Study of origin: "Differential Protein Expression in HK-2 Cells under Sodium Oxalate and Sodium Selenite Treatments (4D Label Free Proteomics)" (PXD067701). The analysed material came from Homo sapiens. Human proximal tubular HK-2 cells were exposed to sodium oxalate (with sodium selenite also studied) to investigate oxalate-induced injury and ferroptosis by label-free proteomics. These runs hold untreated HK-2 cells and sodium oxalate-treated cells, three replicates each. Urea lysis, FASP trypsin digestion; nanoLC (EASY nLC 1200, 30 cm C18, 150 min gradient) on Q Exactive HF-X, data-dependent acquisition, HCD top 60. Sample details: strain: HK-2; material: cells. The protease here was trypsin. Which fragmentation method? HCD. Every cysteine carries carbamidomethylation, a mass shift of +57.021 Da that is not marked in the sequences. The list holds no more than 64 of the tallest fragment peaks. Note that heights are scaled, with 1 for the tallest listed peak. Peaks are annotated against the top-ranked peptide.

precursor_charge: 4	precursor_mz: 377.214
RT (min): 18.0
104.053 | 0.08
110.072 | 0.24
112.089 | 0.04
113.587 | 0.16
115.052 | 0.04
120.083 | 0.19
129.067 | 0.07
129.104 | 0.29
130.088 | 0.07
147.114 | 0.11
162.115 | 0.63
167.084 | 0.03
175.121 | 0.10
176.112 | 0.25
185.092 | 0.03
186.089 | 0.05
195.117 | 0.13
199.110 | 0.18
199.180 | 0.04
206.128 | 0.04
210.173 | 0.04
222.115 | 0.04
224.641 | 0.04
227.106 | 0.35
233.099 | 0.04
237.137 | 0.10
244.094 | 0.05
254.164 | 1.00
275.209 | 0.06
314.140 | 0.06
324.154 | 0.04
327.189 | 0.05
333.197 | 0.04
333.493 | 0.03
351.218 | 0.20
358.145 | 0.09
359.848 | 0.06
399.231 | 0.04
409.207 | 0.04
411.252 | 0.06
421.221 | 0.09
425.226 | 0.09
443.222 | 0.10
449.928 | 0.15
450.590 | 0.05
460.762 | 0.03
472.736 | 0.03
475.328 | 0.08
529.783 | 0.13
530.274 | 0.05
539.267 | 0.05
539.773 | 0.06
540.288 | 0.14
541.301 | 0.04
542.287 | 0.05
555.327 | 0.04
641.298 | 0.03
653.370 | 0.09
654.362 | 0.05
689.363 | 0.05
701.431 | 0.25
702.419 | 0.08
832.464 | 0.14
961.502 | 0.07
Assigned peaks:
y1 +K	147.114
y2 +K	275.209
y4 +SL	475.328
y6 +PE	701.431
y7 +M	832.464
y8 +E	961.502
y9++ +P	529.783
b2 +RP	254.164
b3 +P	351.218
b3++	176.112
b4++ +P	224.641
y1-H2O	129.104
y1-NH3	130.088
y8-NH3++	472.736
b2-NH3	237.137
b3-H2O	333.197
b8-NH3++	443.222
internal-PEM	358.145
M immonium	104.053
R-NH3 immonium	112.089
Candidates, best first:
1. RPPPPEMPESLKK	99%
Mods: none
Chemical formula: C67H112N18O19S
Calculated monoisotopic mass: 1504.8072 Da
Share of listed intensity explained: 44%
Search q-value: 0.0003
Organism: Homo sapiens
Termini: one end was not made by the enzyme